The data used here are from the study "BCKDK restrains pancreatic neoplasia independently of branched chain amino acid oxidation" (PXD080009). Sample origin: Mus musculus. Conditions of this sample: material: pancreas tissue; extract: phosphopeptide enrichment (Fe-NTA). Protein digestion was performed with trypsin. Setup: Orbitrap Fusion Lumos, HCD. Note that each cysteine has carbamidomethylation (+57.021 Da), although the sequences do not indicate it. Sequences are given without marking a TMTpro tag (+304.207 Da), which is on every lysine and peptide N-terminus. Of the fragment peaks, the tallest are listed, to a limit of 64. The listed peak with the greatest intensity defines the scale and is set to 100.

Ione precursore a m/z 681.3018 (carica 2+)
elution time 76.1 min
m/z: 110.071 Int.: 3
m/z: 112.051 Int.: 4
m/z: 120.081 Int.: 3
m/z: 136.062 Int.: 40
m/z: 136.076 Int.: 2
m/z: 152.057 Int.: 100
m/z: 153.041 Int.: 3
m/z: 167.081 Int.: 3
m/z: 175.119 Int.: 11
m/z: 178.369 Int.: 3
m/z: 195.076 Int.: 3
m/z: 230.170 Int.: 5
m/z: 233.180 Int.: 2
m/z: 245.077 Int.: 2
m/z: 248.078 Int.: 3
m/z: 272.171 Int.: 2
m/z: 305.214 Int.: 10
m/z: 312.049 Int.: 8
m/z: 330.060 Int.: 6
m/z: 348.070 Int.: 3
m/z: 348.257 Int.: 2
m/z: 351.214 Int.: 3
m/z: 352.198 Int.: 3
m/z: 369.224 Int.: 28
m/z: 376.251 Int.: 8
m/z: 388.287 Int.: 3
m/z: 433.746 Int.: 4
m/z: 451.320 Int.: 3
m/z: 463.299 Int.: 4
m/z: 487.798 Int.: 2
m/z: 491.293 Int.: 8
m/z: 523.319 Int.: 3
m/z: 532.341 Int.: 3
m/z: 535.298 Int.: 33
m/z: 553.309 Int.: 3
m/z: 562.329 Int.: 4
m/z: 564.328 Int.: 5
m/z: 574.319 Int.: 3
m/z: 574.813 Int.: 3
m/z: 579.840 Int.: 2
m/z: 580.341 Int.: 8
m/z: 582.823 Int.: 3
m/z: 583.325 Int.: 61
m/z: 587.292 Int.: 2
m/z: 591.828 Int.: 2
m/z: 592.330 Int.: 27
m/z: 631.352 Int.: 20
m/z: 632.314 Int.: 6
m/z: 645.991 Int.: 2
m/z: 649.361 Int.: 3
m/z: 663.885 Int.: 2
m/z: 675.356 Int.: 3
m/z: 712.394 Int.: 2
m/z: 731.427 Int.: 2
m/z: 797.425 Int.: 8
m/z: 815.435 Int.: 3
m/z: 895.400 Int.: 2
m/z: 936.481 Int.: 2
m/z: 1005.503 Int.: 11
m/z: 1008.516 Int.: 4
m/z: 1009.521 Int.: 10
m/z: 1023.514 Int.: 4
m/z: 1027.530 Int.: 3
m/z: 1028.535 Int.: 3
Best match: WAS(ph)PS(ph)PPR
Posterior probability: 99%
Molecular formula: C49[13C]7H87N13[15N]2O20P2
Theoretical neutral mass: 1360.5903 Da
Backbone bonds with an ion: 5 of 7
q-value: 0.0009
Taxon: Mus musculus
Measured neutral mass: 1360.589 Da
Order not shown by the fragments: S3-S5
Peak assignments: y(5)-H3PO4 535.298, y(3) 369.224, b(3)-H3PO4 631.352, y(1) 175.119, cleaved tag 305.214, b(1) 491.293, prec-H3PO4²⁺ 632.314, b(2) 562.329, a(1) 463.299, y(3)-H2O 351.214, y(3)-NH3 352.198, y(2) 272.171, b(5)-H3PO4 895.400